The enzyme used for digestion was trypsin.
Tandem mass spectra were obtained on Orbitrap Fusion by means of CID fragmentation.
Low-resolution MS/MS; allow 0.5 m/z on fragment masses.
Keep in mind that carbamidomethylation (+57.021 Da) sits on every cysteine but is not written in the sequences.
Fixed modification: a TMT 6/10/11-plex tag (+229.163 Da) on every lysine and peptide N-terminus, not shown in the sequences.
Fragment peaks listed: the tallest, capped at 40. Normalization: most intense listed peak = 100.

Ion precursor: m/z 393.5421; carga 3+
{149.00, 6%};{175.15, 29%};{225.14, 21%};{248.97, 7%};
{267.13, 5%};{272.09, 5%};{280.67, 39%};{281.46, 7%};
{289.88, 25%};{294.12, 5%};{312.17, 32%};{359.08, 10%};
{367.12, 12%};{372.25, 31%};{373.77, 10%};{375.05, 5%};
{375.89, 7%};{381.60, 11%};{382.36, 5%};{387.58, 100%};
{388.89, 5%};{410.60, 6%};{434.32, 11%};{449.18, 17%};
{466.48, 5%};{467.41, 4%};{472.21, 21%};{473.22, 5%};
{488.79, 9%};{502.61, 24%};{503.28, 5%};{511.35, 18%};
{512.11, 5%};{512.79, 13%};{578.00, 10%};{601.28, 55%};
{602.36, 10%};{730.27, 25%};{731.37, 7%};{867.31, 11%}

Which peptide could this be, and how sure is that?
1. ELEEHHR (almost certain)

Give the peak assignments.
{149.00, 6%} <unassigned>;{175.15, 29%} <y1>;{225.14, 21%} <y3²⁺>;{248.97, 7%} <unassigned>;
{267.13, 5%} <unassigned>;{272.09, 5%} <unassigned>;{280.67, 39%} <y4-H2O²⁺>;{281.46, 7%} <unassigned>;
{289.88, 25%} <y4²⁺>;{294.12, 5%} <y2-H2O>;{312.17, 32%} <y2>;{359.08, 10%} <b1>;
{367.12, 12%} <unassigned>;{372.25, 31%} <unassigned>;{373.77, 10%} <unassigned>;{375.05, 5%} <unassigned>;
{375.89, 7%} <unassigned>;{381.60, 11%} <unassigned>;{382.36, 5%} <unassigned>;{387.58, 100%} <precursor-H2O³⁺>;
{388.89, 5%} <unassigned>;{410.60, 6%} <y6²⁺>;{434.32, 11%} <b5²⁺>;{449.18, 17%} <y3>;
{466.48, 5%} <unassigned>;{467.41, 4%} <unassigned>;{472.21, 21%} <b2>;{473.22, 5%} <b2 isotope>;
{488.79, 9%} <unassigned>;{502.61, 24%} <b6²⁺>;{503.28, 5%} <unassigned>;{511.35, 18%} <unassigned>;
{512.11, 5%} <unassigned>;{512.79, 13%} <unassigned>;{578.00, 10%} <y4>;{601.28, 55%} <b3>;
{602.36, 10%} <b3 isotope>;{730.27, 25%} <b4>;{731.37, 7%} <b4 isotope>;{867.31, 11%} <b5>

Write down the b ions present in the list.
b1, b2, b3, b4, b5 and b6.

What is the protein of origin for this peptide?
Uncharacterized protein (PAPYR_629, A0ABQ8UZ27), residues 2575 to 2581.